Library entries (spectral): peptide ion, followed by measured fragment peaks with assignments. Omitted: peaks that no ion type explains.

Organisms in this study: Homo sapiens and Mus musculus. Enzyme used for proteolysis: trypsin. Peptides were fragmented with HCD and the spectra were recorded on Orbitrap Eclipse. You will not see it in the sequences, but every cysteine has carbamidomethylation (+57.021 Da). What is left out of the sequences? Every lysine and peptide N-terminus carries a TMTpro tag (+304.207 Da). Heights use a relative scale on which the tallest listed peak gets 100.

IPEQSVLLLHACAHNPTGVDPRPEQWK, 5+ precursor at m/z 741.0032
199.108 4 internal-PT
209.103 4 internal-HA
227.103 6 internal-PE
252.109 3 internal-HN
254.161 7 internal-PR
305.215 8 intact tag
355.161 8 internal-PEQ
369.134 4 internal-HAC
390.304 12 a_1+
418.299 75 b_1+
440.171 4 internal-HACA
451.320 6 y_1+
470.225 6 internal-PTGVD
480.256 4 internal-PRPE
483.177 3 internal-CAHN
614.345 3 y_7-NH3++
622.857 100 y_7++
644.394 23 b_3+
717.936 3 b_10++
765.457 3 y_3+
772.452 6 b_4+
833.470 3 b_12++
833.971 4 b_12++ isotope
841.473 16 b_5-H2O+
857.466 6 y_12++
857.966 9 y_12++ isotope
859.484 11 b_5+
868.989 3 b_13++
869.488 4 b_13++ isotope
958.553 8 b_6+
991.553 7 y_5+
1071.637 5 b_7+
1184.720 3 b_8+
1244.706 9 y_7+
1297.803 3 b_9+
Assignment confidence: 99%

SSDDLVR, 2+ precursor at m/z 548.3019
158.092 22 y_1-NH3+
175.119 100 y_1+
257.161 18 y_2-NH3+
274.188 9 y_2+
305.215 16 intact tag
318.093 12 internal-SDD
370.245 5 y_3-NH3+
387.272 95 y_3+
392.247 22 b_1+
502.299 69 y_4+
594.306 16 b_3+
704.356 7 y_6+
709.332 86 b_4+
794.422 6 a_5+
822.416 32 b_5+
Assignment confidence: 98%

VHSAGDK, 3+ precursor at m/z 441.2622
159.076 4 internal-SA
207.088 2 internal-HS-H2O
225.098 5 internal-HS
271.174 27 b_2++
305.214 31 intact tag
305.685 17 b_3-H2O++
314.690 12 b_3++
341.204 2 b_4-H2O++
376.288 33 a_1+
404.283 100 b_1+
451.320 20 y_1+
513.347 3 a_2+
541.341 6 b_2+
566.346 6 y_2+
623.368 14 y_3+
628.373 2 b_3+
694.405 6 y_4+
781.437 5 y_5+
Assignment confidence: 95%

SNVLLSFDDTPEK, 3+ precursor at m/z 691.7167
120.081 21 Imm-F
199.108 8 internal-TP
201.123 3 internal-LS
207.113 16 internal-SF-CO
217.082 7 internal-DT
227.103 4 internal-PE
231.061 3 internal-DD
235.108 9 internal-SF
263.103 5 internal-FD
305.215 11 intact tag
314.098 3 internal-DDT-H2O
332.109 6 internal-DDT
339.212 19 y_3++
350.135 5 internal-SFD
378.130 4 internal-FDD
392.247 7 b_1+
451.320 44 y_1+
465.162 2 internal-SFDD
478.295 4 a_2+
488.279 3 b_2-H2O+
506.290 44 b_2+
562.352 6 y_2-H2O+
577.363 26 a_3+
580.363 28 y_2+
605.358 100 b_3+
677.415 59 y_3+
718.442 69 b_4+
778.463 5 y_4+
803.531 3 a_5+
831.526 19 b_5+
893.490 3 y_5+
900.547 11 b_6-H2O+
918.557 7 b_6+
1008.516 3 y_6+
1047.614 2 b_7-H2O+
1295.680 2 b_9+
1296.679 2 b_9+ isotope
Assignment confidence: 99%

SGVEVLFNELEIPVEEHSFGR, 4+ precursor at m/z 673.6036
120.080 27 Imm-F
169.133 10 internal-PV-CO
175.119 3 y_1+
197.128 10 internal-PV
215.139 13 internal-EL-CO
216.098 5 internal-NE-CO
225.123 4 internal-EL-H2O
226.082 5 internal-NE-H2O
243.134 14 internal-EL
244.092 15 internal-NE
262.118 10 internal-FN
305.214 6 intact tag
326.171 4 internal-PVE
357.177 8 internal-NEL
372.176 3 internal-ELE
379.209 3 y_3+
391.161 6 internal-FNE
392.246 3 b_1+
449.268 14 b_2+
455.213 3 internal-PVEE
466.241 7 y_4+
480.730 4 y_8++
486.220 6 internal-NELE
520.341 7 a_3+
529.257 21 y_9++
548.336 24 b_3+
585.799 3 y_10++
592.273 4 internal-PVEEH
603.300 15 y_5+
649.384 8 a_4+
677.379 100 b_4+
732.342 12 y_6+
748.452 8 a_5+
776.447 59 b_5+
861.384 18 y_7+
889.531 19 b_6+
960.453 10 y_8+
1039.496 4 y_9-H2O+
1040.483 5 y_9-NH3+
1057.506 89 y_9+
1170.589 12 y_10+
1281.623 3 y_11-H2O+
1299.632 7 y_11+
1412.718 3 y_12+
Assignment confidence: 99%